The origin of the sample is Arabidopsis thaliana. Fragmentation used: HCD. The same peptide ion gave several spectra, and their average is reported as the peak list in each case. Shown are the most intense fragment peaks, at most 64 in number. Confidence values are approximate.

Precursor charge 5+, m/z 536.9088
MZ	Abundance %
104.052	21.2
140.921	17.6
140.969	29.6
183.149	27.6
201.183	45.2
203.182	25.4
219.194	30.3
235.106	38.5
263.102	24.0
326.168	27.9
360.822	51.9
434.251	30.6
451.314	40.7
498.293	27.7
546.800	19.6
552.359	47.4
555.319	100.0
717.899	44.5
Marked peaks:
m/z 104.052: Imm-M
m/z 235.106: internal-DF-CO
m/z 263.102: internal-DF
m/z 326.168: internal-PID
m/z 434.251: b1
m/z 451.314: y1
m/z 498.293: b3++
m/z 546.800: b4-NH3++
m/z 552.359: y2
m/z 555.319: b4++
m/z 717.899: b7++
First choice: (+304.21)-EEK(+304.21)NPIDFVLGFMTK(+304.21) - 90%
Molecular formula: C102[13C]21H198N27[15N]3O33S
Theoretical neutral mass: 2679.5074 Da
Bonds covered: 6 of 14